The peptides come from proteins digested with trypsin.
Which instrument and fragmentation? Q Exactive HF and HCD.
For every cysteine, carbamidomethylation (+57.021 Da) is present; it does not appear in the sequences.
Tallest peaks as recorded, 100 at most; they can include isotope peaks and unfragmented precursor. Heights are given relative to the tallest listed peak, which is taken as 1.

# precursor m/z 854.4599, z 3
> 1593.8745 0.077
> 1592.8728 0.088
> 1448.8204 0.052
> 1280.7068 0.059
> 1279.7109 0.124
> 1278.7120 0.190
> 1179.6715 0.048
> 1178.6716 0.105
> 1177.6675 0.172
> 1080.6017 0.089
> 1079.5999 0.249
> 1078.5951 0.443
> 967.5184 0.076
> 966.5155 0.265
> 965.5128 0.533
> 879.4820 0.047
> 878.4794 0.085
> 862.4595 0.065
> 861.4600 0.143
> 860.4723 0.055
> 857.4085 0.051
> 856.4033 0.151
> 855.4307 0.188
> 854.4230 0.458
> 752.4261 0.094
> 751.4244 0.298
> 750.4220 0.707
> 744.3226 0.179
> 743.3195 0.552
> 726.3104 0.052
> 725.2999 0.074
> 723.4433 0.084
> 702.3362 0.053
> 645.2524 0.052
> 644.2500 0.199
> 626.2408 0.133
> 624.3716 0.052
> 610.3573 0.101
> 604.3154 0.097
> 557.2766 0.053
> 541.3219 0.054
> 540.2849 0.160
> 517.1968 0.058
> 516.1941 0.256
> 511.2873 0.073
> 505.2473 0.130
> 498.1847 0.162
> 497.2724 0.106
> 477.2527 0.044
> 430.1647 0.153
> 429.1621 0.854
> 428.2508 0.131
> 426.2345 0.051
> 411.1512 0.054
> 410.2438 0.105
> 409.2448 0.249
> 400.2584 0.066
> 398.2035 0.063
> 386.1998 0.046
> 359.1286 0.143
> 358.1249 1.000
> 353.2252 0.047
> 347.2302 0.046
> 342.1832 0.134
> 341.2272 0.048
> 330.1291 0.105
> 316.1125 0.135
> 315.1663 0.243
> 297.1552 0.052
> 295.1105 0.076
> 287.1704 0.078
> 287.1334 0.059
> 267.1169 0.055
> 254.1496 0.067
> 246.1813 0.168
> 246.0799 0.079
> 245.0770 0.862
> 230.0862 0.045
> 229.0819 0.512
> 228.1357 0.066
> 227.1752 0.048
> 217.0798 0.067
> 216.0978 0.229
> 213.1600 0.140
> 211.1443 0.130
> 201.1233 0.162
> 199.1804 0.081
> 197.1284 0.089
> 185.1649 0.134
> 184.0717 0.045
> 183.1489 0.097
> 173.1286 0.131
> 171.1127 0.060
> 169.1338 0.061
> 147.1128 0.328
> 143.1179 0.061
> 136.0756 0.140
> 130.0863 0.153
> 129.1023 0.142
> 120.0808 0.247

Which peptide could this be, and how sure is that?
[Acetyl]-ADEASQVLLGSGLTVLSQPLMYVK
Assignment confidence: 99%
Competing matches: none

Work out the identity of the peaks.
147.1128 = y1, 246.1813 = y2, 409.2448 = y3, 540.2849 = y4, 750.4220 = y6, 878.4794 = y7, 965.5128 = y8, 1078.5951 = y9, 1177.6675 = y10, 1278.7120 = y11, 1448.8204 = y13, 1592.8728 = y15, 229.0819 = b2, 358.1249 = b3, 429.1621 = b4, 516.1941 = b5, 644.2500 = b6, 743.3195 = b7, 856.4033 = b8, 129.1023 = y1-18, 130.0863 = y1-17, 861.4600 = y7-17, 411.1512 = b4-18, 498.1847 = b5-18, 626.2408 = b6-18, 330.1291 = a3, 143.1179 = LG-28 internal, 171.1127 = LG internal, 173.1286 = TV-28 internal, 183.1489 = PL-28 internal, 185.1649 = VL-28 internal, 199.1804 = LL-28 internal, 201.1233 = TV internal, 211.1443 = PL internal, 213.1600 = VL internal, 216.0978 = SQ internal, 217.0798 = DE-28 internal, 227.1752 = LL internal, 228.1357 = QV internal, 245.0770 = DE internal, 267.1169 = MY-28 internal, 287.1334 = ASQ internal, 295.1105 = MY internal, 297.1552 = SQV-18 internal, 315.1663 = SQV internal, 316.1125 = DEA internal, 342.1832 = PLM internal, 426.2345 = LSQP internal, 428.2508 = SQVL internal, 505.2473 = PLMY internal, 604.3154 = PLMYV internal, 136.0756 = Imm-Y, 230.0862 = b2 iso1, 246.0799 = DE internal iso1, 359.1286 = b3 iso1, 430.1647 = b4 iso1, 517.1968 = b5 iso1, 645.2524 = b6 iso1, 744.3226 = b7 iso1, 751.4244 = y6 iso1, 752.4261 = y6 iso2, 857.4085 = b8 iso1, 862.4595 = y7-17 iso1, 879.4820 = y7 iso1, 966.5155 = y8 iso1, 967.5184 = y8 iso2, 1079.5999 = y9 iso1, 1080.6017 = y9 iso2, 1178.6716 = y10 iso1, 1179.6715 = y10 iso2, 1279.7109 = y11 iso1, 1280.7068 = y11 iso2, 1593.8745 = y15 iso1

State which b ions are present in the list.
b2, b3, b4, b5, b6, b7 and b8.

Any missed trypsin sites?
Missed cleavages: none.